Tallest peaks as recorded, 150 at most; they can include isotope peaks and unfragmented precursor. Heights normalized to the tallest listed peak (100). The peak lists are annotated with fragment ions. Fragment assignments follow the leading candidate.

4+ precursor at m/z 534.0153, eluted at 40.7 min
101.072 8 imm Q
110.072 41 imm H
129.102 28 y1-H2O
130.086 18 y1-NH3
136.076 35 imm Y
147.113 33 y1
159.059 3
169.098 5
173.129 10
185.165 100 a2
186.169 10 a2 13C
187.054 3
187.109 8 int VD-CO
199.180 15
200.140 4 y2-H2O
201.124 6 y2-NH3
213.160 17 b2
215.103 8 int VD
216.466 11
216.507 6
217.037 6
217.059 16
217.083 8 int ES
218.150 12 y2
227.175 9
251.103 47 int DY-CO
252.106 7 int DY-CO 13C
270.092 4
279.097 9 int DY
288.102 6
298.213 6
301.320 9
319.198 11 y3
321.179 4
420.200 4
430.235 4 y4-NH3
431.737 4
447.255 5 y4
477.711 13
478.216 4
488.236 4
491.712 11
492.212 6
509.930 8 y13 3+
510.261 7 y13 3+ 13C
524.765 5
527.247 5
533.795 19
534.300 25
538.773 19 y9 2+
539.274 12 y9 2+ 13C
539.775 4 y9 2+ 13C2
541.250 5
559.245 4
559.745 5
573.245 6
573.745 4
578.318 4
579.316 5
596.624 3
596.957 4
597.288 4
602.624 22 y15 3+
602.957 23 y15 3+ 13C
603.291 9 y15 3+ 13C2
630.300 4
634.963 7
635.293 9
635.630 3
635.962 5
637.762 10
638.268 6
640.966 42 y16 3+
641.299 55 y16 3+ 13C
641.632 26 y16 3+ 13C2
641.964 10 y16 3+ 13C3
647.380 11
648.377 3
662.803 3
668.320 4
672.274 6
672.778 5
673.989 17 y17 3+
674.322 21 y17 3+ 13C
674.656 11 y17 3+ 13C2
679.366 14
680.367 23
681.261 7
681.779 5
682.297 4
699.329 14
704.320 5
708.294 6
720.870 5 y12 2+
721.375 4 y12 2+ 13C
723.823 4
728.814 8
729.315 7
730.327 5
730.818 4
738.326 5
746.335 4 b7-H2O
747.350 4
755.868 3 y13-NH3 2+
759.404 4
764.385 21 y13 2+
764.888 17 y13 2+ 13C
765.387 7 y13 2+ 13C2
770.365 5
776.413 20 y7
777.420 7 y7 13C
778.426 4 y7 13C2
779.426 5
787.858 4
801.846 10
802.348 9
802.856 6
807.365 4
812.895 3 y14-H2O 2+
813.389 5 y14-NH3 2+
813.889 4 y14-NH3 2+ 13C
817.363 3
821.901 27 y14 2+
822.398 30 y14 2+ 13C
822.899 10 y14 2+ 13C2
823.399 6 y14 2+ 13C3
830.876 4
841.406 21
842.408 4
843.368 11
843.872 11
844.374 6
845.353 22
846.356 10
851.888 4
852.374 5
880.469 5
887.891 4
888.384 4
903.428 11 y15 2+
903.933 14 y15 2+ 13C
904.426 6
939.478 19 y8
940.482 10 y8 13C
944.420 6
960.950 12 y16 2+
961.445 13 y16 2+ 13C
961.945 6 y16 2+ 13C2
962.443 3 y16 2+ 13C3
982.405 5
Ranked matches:
* LVDYDSARHHYESLQTAK (prob. 0.99)
PTMs: none | Chemical formula: C93H141N27O31 | Calculated monoisotopic mass: 2132.0287 Da | Bonds covered: 13 of 17 | Protein match: Myc box-dependent-interacting protein 1 (Bin1, O08539)

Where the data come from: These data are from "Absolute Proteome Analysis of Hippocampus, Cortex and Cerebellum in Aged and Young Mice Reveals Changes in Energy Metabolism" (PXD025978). Sample organism: Mus musculus. Sample details: strain: C57BL/10J; extract: SDS lysate, MED FASP LysC and trypsin digest. Peptides were produced with trypsin as the protease. The instrument was Q Exactive HF, and the fragmentation method was HCD.